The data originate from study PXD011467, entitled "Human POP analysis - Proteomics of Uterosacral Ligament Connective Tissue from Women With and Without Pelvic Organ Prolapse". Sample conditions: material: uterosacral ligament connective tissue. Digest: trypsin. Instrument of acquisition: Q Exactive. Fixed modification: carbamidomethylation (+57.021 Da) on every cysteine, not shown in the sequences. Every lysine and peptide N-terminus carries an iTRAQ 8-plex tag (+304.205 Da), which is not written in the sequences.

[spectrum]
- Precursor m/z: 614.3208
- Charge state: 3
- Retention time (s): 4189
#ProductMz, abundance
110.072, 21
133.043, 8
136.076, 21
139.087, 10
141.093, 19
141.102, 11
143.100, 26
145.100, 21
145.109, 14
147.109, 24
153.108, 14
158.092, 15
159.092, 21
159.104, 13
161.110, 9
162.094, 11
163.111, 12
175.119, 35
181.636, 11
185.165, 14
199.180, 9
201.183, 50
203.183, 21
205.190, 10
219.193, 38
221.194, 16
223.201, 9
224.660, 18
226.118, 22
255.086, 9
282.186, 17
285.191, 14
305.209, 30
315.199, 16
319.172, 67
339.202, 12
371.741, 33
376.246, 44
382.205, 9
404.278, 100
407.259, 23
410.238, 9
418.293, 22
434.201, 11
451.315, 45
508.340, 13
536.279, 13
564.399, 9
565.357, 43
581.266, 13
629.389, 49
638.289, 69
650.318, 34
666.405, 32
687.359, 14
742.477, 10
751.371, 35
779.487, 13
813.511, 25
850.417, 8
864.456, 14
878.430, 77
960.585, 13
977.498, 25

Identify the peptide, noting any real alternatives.
ACNLDVILGFDGSR
Estimated confidence: firm

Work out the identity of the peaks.
y1: 175.119
y3: 319.172
y4: 434.201
y5: 581.266
y6: 638.289
y7: 751.371
y8: 864.456
b1: 376.246
b2: 536.279
b3: 650.318
b5: 878.430
b6: 977.498
y1-NH3: 158.092
imm C(cam): 133.043
intact tag: 305.209

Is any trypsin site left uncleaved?
No missed cleavages.

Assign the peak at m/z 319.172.
For m/z 319.172, the assignment is y3: the last 3 residues (GSR), charge 1+.

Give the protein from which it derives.
Collagen alpha-3(VI) chain (COL6A3, P12111), residues 1834 to 1847.